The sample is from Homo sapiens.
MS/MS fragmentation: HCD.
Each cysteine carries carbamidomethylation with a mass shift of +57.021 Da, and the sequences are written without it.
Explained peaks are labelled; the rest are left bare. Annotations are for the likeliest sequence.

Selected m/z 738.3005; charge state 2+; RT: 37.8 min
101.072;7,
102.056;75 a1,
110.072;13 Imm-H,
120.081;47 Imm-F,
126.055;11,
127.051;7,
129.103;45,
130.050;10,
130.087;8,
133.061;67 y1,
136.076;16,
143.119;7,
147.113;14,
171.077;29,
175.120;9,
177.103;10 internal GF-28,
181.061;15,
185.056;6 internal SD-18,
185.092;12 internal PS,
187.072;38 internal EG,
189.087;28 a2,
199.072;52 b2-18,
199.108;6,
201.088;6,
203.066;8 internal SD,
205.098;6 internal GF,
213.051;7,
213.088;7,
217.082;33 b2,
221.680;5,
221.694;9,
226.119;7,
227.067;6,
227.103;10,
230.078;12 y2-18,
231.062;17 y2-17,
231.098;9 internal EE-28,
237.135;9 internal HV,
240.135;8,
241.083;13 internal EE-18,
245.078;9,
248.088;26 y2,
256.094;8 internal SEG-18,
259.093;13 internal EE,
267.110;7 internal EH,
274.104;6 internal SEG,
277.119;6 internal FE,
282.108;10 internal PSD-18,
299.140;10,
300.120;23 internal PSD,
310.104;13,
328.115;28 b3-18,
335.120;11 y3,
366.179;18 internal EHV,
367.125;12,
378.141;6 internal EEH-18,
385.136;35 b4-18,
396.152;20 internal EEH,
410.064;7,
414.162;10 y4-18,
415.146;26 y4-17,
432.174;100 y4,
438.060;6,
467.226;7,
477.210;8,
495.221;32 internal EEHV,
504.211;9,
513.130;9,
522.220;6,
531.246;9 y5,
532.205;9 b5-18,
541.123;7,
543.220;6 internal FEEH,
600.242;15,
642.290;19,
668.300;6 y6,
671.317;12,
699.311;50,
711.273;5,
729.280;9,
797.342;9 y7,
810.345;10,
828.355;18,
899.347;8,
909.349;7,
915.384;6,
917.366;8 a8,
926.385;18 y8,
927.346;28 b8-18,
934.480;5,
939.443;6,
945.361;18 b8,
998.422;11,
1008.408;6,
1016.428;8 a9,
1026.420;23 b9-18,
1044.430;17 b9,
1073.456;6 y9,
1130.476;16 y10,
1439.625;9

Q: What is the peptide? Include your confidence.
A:
#1 ESEGFEEHVPSDN | 99%

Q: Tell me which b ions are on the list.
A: b2, b8 and b9.